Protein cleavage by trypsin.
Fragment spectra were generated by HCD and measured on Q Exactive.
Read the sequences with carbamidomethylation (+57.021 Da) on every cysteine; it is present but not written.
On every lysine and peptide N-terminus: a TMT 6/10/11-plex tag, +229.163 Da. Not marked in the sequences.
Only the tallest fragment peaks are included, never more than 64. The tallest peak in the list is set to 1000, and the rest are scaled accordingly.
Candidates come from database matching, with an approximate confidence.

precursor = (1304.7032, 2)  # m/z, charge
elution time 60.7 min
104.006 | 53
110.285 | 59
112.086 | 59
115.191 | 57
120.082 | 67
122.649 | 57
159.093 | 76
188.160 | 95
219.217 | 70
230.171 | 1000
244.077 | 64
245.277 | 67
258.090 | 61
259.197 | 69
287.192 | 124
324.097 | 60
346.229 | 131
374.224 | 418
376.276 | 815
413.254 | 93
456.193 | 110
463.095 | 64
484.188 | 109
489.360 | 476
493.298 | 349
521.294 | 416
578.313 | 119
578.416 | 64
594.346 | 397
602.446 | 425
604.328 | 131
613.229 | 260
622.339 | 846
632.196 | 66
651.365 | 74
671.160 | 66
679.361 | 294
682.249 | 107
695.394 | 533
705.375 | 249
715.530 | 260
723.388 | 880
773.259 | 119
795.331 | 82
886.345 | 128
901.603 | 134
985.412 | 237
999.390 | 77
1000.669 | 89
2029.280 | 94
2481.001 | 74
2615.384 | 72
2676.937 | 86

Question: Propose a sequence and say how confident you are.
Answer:
#1 GSFTTPPCEECIVWLLLK | near certain

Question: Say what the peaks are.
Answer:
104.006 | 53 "none"
110.285 | 59 "none"
112.086 | 59 "none"
115.191 | 57 "none"
120.082 | 67 "immonium F"
122.649 | 57 "none"
159.093 | 76 "immonium W"
188.160 | 95 "none"
219.217 | 70 "none"
230.171 | 1000 "intact tag"
244.077 | 64 "none"
245.277 | 67 "none"
258.090 | 61 "internal PC"
259.197 | 69 "a1"
287.192 | 124 "b1"
324.097 | 60 "none"
346.229 | 131 "a2"
374.224 | 418 "b2"
376.276 | 815 "y1"
413.254 | 93 "internal WLL"
456.193 | 110 "internal TPPC"
463.095 | 64 "none"
484.188 | 109 "internal PPCE"
489.360 | 476 "y2"
493.298 | 349 "a3"
521.294 | 416 "b3"
578.313 | 119 "none"
578.416 | 64 "none"
594.346 | 397 "a4"
602.446 | 425 "y3"
604.328 | 131 "b4-H2O"
613.229 | 260 "internal PPCEE"
622.339 | 846 "b4"
632.196 | 66 "none"
651.365 | 74 "none"
671.160 | 66 "none"
679.361 | 294 "none"
682.249 | 107 "none"
695.394 | 533 "a5"
705.375 | 249 "b5-H2O"
715.530 | 260 "y4"
723.388 | 880 "b5"
773.259 | 119 "internal PPCEEC"
795.331 | 82 "none"
886.345 | 128 "none"
901.603 | 134 "y5"
985.412 | 237 "none"
999.390 | 77 "none"
1000.669 | 89 "y6"
2029.280 | 94 "none"
2481.001 | 74 "none"
2615.384 | 72 "none"
2676.937 | 86 "none"

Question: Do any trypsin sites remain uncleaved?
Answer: None were missed.

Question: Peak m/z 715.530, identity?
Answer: m/z 715.530 is due to y4, that is, the last 4 residues (LLLK), charge 1+.

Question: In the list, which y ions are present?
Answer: y1, y2, y3, y4, y5 and y6.

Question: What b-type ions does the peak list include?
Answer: b1, b2, b3, b4 and b5.